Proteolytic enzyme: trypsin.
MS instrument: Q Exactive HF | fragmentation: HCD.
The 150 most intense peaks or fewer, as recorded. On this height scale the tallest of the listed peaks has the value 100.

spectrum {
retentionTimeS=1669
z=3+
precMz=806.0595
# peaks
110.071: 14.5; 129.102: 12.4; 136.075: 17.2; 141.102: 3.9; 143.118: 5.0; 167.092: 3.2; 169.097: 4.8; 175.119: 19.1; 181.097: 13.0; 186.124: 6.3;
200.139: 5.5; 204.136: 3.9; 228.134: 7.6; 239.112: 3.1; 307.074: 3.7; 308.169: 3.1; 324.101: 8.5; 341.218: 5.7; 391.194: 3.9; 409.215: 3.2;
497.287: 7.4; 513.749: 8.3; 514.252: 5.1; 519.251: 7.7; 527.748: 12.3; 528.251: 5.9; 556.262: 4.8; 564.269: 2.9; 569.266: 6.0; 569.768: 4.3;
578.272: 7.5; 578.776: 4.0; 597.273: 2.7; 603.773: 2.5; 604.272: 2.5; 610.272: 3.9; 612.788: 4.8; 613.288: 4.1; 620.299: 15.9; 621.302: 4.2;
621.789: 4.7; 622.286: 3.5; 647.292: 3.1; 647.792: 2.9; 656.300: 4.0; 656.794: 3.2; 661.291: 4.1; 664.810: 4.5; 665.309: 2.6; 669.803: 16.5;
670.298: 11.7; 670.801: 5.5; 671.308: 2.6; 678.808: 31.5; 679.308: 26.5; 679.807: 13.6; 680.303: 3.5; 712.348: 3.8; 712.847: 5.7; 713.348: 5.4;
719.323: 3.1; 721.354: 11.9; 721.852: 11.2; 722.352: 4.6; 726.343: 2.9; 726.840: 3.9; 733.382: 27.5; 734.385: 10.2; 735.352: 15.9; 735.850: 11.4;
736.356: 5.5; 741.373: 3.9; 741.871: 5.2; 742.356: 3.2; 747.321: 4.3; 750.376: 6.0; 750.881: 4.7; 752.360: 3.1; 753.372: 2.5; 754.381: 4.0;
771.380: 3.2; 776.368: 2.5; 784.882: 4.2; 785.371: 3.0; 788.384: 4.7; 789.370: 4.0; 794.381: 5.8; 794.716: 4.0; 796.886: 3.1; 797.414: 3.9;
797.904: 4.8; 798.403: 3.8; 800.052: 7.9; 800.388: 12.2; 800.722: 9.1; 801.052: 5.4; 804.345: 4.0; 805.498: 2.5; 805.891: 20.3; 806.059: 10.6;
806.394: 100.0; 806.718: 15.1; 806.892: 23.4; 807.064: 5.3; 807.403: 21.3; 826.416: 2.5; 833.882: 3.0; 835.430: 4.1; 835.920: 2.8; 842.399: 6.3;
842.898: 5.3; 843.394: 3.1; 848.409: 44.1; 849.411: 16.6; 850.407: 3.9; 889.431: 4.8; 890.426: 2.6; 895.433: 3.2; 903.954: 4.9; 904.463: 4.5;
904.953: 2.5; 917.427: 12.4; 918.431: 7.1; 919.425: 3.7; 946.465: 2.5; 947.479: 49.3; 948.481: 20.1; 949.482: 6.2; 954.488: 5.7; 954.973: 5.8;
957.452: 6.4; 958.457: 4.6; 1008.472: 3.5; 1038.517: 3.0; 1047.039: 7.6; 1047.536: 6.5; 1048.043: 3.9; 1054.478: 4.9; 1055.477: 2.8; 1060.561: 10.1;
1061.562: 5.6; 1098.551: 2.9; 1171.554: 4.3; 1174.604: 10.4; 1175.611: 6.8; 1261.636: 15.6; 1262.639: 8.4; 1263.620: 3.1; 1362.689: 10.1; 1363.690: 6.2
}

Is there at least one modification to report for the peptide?
Yes, carbamidomethylation on C2 and carbamidomethylation on K3.

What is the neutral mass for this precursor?
M = (m/z − 1.00728) × 3 = 2415.157 Da.

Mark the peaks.
110.071 immonium H; 136.075 immonium Y; 175.119 y1; 200.139 internal NI-CO; 228.134 internal NI; 239.112 internal TH; 308.169 internal HGI; 324.101 b2; 391.194 y3; 519.251 y4; 527.748 b8^2+; 528.251 b8^2+ M+1; 569.266 b9-H2O^2+; 569.768 b9-H2O^2+ M+1; 578.272 b9^2+; 578.776 b9^2+ M+1; 612.788 b10-H2O^2+; 613.288 b10-H2O^2+ M+1; 620.299 y5; 621.302 y5 M+1; 621.789 b10^2+; 622.286 b10^2+ M+1; 669.803 b11-H2O^2+; 678.808 b11^2+; 679.308 b11^2+ M+1; 679.807 b11^2+ M+2; 680.303 b11^2+ M+3; 726.343 b12-H2O^2+; 726.840 b12-NH3^2+; 733.382 y6; 734.385 y6 M+1; 735.352 b12^2+; 735.850 b12^2+ M+1; 736.356 b12^2+ M+2; 741.373 y13-H2O^2+; 741.871 y13-H2O^2+ M+1; 747.321 b5; 750.376 y13^2+; 750.881 y13^2+ M+1; 776.368 b13-NH3^2+; 784.882 b13^2+; 797.904 y14-H2O^2+; 798.403 y14-H2O^2+ M+1; 800.052 parent-H2O^3+; 800.388 parent-H2O^3+ M+1; 800.722 parent-H2O^3+ M+2; 801.052 parent-H2O^3+ M+3; 804.345 b6; 806.059 parent^3+; 826.416 y15-H2O^2+; 833.882 b14-NH3^2+; 835.430 y15^2+; 842.399 b14^2+; 842.898 b14^2+ M+1; 843.394 b14^2+ M+2; 848.409 y7; 849.411 y7 M+1; 850.407 y7 M+2; 889.431 a7; 903.954 y16^2+; 904.463 y16^2+ M+1; 917.427 b7; 918.431 b7 M+1; 947.479 y8; 948.481 y8 M+1; 949.482 y8 M+2; 954.488 y17^2+; 1038.517 y18-NH3^2+; 1047.039 y18^2+; 1047.536 y18^2+ M+1; 1048.043 y18^2+ M+2; 1054.478 b8; 1055.477 b8 M+1; 1060.561 y9; 1061.562 y9 M+1; 1174.604 y10; 1175.611 y10 M+1; 1261.636 y11; 1262.639 y11 M+1; 1362.689 y12; 1363.690 y12 M+1

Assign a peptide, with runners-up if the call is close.
YC(cam)K(cam)THGIHTSNIVDLTQTDR (0.85)